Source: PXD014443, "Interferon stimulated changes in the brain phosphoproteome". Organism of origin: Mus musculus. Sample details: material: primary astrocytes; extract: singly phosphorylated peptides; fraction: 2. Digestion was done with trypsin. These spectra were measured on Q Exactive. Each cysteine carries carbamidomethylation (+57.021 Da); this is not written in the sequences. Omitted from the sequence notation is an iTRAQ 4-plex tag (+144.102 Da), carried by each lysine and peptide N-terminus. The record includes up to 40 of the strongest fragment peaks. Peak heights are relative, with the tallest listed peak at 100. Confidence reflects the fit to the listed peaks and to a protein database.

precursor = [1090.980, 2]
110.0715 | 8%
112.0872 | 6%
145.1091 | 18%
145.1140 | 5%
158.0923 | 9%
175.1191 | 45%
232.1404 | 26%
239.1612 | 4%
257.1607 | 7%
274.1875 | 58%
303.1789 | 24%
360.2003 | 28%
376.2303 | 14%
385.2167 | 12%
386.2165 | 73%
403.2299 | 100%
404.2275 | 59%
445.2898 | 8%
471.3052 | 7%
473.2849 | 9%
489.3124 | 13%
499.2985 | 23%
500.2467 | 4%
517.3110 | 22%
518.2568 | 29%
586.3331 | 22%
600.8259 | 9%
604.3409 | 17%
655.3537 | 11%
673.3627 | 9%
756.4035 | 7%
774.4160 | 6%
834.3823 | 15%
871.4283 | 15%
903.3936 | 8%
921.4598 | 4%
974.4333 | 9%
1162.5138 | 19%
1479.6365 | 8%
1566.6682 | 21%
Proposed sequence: SATLSSTESTAS(ph)GMQDEVR
Confidence in the match: 95%
Mods: phosphorylation on S12 | Formula: C80[13C]3H142N24[15N]O39PS | Intensity explained: 86% | Backbone bonds with an ion: 11 of 18 | Observed mass: 2179.945 Da
Peak annotations: 175.1191 is y1, 274.1875 is y2, 403.2299 is y3, 518.2568 is y4, 834.3823 is y7, 232.1404 is b1, 303.1789 is b2, 404.2275 is b3, 517.3110 is b4, 604.3409 is b5, 921.4598 is b8, 158.0923 is y1-NH3, 257.1607 is y2-NH3, 385.2167 is y3-H2O, 500.2467 is y4-H2O, 903.3936 is y8-H3PO4, 974.4333 is y9-H3PO4, 1162.5138 is y11-H3PO4, 1479.6365 is y14-H3PO4, 1566.6682 is y15-H3PO4, 386.2165 is b3-H2O, 499.2985 is b4-H2O, 586.3331 is b5-H2O, 673.3627 is b6-H2O, 774.4160 is b7-H2O, 376.2303 is a3, 489.3124 is a4, 112.0872 is Imm-R-NH3, 145.1091 is tag ion